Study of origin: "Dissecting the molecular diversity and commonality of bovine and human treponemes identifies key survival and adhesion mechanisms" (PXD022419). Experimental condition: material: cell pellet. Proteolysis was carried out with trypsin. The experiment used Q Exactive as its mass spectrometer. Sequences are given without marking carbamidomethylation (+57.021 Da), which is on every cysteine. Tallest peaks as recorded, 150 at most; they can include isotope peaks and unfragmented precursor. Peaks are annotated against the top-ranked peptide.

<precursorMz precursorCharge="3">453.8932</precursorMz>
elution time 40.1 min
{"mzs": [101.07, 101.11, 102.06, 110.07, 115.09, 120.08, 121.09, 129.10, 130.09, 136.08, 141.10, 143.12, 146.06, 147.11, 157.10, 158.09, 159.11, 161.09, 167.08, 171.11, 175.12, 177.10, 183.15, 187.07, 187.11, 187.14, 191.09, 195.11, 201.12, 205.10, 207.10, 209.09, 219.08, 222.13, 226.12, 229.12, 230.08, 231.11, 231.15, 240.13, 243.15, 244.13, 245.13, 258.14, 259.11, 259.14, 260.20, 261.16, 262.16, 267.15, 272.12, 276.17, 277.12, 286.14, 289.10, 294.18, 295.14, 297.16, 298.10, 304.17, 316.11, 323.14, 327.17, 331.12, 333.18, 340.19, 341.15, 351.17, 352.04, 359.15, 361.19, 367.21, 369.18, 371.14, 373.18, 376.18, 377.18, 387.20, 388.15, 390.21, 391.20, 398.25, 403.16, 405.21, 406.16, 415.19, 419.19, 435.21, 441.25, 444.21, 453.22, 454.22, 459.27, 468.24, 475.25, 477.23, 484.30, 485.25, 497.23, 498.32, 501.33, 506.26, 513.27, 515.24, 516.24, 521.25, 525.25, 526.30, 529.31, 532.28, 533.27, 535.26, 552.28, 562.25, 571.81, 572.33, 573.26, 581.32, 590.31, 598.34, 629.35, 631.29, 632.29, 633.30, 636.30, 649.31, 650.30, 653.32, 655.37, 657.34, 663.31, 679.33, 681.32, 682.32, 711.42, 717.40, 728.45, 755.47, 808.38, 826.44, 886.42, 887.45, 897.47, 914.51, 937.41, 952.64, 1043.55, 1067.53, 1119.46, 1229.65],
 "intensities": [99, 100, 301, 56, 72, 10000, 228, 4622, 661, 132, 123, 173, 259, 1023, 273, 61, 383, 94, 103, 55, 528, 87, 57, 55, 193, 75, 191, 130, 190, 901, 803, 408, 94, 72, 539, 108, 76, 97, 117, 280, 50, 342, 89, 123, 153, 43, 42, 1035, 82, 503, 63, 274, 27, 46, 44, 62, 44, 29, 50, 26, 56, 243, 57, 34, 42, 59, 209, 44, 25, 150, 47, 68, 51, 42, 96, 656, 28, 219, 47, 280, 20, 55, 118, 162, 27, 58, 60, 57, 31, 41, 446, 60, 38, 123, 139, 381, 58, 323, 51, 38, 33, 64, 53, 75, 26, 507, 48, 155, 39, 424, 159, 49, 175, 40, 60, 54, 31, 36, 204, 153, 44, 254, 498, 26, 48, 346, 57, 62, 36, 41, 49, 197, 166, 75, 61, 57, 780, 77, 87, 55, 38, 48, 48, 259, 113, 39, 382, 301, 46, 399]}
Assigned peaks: 147.11 y1 +K | 261.16 y2 +N | 376.18 y3 +D | 475.25 y4 +V | 532.28 y5 +G | 679.33 y6 +F | 808.38 y7 +E | 937.41 y8 +E | 533.27 y9 2+ +K | 295.14 b2 +FF | 552.28 b4 +KE | 681.32 b5 +E | 129.10 y1-H2O | 130.09 y1-NH3 | 243.15 y2-H2O | 244.13 y2-NH3 | 359.15 y3-NH3 | 515.24 y5-NH3 | 535.26 b4-NH3 | 663.31 b5-H2O | 267.15 a2 | 157.10 internal-GV | 177.10 internal-FG-CO | 205.10 internal-FG | 230.08 internal-DN | 240.13 internal-KE-H2O | 258.14 internal-KE | 259.11 internal-EF-H2O | 272.12 internal-GVD | 276.17 internal-FK | 277.12 internal-EF | 304.17 internal-FGV | 387.20 internal-FKE-H2O | 388.15 internal-EEF-H2O | 405.21 internal-FKE | 406.16 internal-EEF | 419.19 internal-FGVD | 101.11 K immonium | 102.06 E immonium | 120.08 F immonium | 121.09 F immonium isotope | 377.18 y3 isotope | 516.24 y5-NH3 isotope | 682.32 b5 isotope
Putative peptide: FFKEEFGVDNK (almost certain, 99%)
Chemical formula: C64H90N14O19
Calculated mass: 1358.6507 Da
Cleavages seen: 9 of 10
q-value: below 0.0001
Residues whose order the peaks leave open: none